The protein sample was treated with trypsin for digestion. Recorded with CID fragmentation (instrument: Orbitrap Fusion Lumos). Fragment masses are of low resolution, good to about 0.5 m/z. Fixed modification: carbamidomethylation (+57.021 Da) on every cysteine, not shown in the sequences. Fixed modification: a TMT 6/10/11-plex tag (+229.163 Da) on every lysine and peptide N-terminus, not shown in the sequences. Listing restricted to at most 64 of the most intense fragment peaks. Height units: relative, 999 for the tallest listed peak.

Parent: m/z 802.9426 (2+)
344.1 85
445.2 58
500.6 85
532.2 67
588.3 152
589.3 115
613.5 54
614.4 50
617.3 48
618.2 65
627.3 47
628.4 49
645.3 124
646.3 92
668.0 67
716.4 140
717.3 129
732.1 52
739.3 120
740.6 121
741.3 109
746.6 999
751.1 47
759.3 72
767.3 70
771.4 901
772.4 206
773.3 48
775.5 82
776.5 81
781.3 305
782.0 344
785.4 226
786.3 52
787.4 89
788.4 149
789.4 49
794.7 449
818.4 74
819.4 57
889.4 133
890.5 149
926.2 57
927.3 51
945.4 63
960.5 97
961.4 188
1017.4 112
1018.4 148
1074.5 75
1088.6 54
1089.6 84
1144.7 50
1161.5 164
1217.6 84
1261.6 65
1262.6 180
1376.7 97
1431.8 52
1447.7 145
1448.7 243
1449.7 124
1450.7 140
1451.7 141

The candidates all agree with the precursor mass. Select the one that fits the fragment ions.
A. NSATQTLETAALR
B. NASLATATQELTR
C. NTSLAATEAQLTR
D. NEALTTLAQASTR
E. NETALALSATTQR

C: NTSLAATEAQLTR.

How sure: 0.99
Annotation: 344.1 b1 | 445.2 b2 | 532.2 b3 | 588.3 y5 | 617.3 a4 | 627.3 b4-H2O | 628.4 b4-NH3 | 645.3 b4 | 716.4 b5 | 717.3 y6 | 787.4 b6 | 818.4 y7 | 889.4 y8 | 960.5 y9 | 1017.4 b8 | 1088.6 b9 | 1261.6 y12